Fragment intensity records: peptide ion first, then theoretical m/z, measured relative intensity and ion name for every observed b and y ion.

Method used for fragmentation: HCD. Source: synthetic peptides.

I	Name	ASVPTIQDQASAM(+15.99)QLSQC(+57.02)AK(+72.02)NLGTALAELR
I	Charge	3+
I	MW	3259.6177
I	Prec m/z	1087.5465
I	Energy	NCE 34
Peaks
159.076 (I=3) = b2
175.119 (I=21) = y1
258.145 (I=3) = b3
288.203 (I=36) = y2
355.198 (I=2) = b4
417.246 (I=18) = y3
456.245 (I=2) = b5
488.283 (I=24) = y4
569.329 (I=3) = b6
601.367 (I=21) = y5
672.404 (I=21) = y6
697.388 (I=2) = b7
773.452 (I=18) = y7
830.473 (I=100) = y8
940.473 (I=3) = b9
943.557 (I=33) = y9
1011.511 (I=5) = b10
1057.600 (I=62) = y10
1098.543 (I=2) = b11
1257.716 (I=32) = y11
1316.615 (I=2) = b13
1328.753 (I=27) = y12
1444.674 (I=2) = b14
1502.247 (I=1) = y27^2
1557.758 (I=1) = b15

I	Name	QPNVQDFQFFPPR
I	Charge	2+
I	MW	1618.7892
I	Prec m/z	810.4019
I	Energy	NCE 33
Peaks
175.119 (I=24) = y1
226.119 (I=5) = b2
272.172 (I=13) = y2
340.162 (I=3) = b3
369.224 (I=100) = y3
439.230 (I=5) = b4
516.293 (I=23) = y4
663.361 (I=19) = y5
791.420 (I=17) = y6
829.384 (I=1) = b7
938.488 (I=53) = y7
1053.515 (I=52) = y8
1181.574 (I=69) = y9
1280.642 (I=16) = y10
1394.685 (I=45) = y11
1491.738 (I=2) = y12

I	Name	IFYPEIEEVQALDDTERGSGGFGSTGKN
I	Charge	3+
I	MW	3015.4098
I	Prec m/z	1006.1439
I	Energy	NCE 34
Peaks
133.061 (I=2) = y1
261.156 (I=100) = y2
261.160 (I=100) = b2
318.177 (I=13) = y3
419.225 (I=6) = y4
424.223 (I=7) = b3
506.257 (I=4) = y5
563.278 (I=10) = y6
650.318 (I=3) = b5
677.821 (I=2) = y14^2
792.848 (I=4) = y16^2
824.390 (I=5) = y9
849.390 (I=9) = y17^2
884.908 (I=10) = y18^2
948.938 (I=13) = y19^2
968.443 (I=5) = y11
998.472 (I=14) = y20^2
1062.993 (I=16) = y21^2
1124.544 (I=9) = y12
1127.515 (I=21) = y22^2
1184.057 (I=15) = y23^2
1248.578 (I=10) = y24^2
1253.587 (I=5) = y13
1297.104 (I=31) = y25^2
1354.635 (I=13) = y14
1378.636 (I=4) = y26^2
1378.638 (I=4) = b26^2
1469.661 (I=10) = y15
1584.688 (I=13) = y16
1697.773 (I=6) = y17
1768.810 (I=8) = y18
1896.868 (I=4) = y19

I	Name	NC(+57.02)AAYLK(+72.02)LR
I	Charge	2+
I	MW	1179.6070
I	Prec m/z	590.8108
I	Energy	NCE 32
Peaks
175.119 (I=45) = y1
288.203 (I=23) = y2
301.205 (I=1) = y4^2
346.118 (I=1) = b3
382.737 (I=3) = y5^2
488.319 (I=26) = y3
601.403 (I=50) = y4
764.466 (I=80) = y5
835.504 (I=98) = y6
906.541 (I=100) = y7
1006.503 (I=1) = b8

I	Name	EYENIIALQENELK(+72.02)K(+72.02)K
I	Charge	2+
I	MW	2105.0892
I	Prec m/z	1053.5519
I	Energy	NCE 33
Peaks
147.113 (I=15) = y1
293.113 (I=26) = b2
347.229 (I=56) = y2
422.156 (I=19) = b3
536.199 (I=27) = b4
547.345 (I=65) = y3
649.283 (I=37) = b5
660.429 (I=40) = y4
762.367 (I=9) = b6
789.472 (I=8) = y5
833.404 (I=16) = b7
903.515 (I=23) = y6
1032.557 (I=25) = y7
1160.616 (I=46) = y8
1273.700 (I=63) = y9
1344.737 (I=100) = y10
1457.821 (I=68) = y11

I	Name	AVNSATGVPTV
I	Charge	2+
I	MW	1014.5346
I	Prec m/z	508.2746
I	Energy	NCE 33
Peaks
118.086 (I=11) = y1
171.113 (I=45) = b2
219.134 (I=29) = y2
285.156 (I=8) = b3
316.187 (I=100) = y3
372.188 (I=5) = b4
443.225 (I=4) = b5
601.294 (I=8) = b7
700.362 (I=6) = b8

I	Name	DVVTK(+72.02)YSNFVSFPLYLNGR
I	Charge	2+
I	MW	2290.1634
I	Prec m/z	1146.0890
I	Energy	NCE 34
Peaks
175.119 (I=91) = y1
215.103 (I=45) = b2
232.140 (I=21) = y2
314.171 (I=34) = b3
346.183 (I=27) = y3
415.219 (I=24) = b4
459.267 (I=19) = y4
622.331 (I=17) = y5
832.468 (I=88) = y7
1066.568 (I=69) = y9
1126.542 (I=16) = b9
1165.636 (I=38) = y10
1312.642 (I=100) = b11
1426.748 (I=19) = y12
1513.780 (I=43) = y13
1676.843 (I=31) = y14

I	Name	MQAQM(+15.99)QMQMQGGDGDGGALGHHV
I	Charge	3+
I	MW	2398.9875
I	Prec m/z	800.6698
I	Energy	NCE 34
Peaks
255.145 (I=56) = y2
260.106 (I=100) = b2
331.143 (I=35) = b3
392.204 (I=25) = y3
449.226 (I=30) = y4
459.202 (I=32) = b4
606.237 (I=15) = b5
633.347 (I=15) = y6
690.368 (I=17) = y7
734.296 (I=25) = b6
747.390 (I=47) = y8
865.336 (I=20) = b7
919.438 (I=41) = y10
1091.486 (I=27) = y12
1148.508 (I=52) = y13

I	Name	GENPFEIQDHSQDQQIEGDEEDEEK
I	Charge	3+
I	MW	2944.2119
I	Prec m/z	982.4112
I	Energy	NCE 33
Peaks
147.113 (I=34) = y1
187.071 (I=39) = b2
276.155 (I=20) = y2
301.114 (I=17) = b3
405.198 (I=16) = y3
520.225 (I=23) = y4
778.310 (I=18) = y6
950.359 (I=76) = y8
1079.401 (I=100) = y9
1192.485 (I=75) = y10
1323.060 (I=29) = y22^2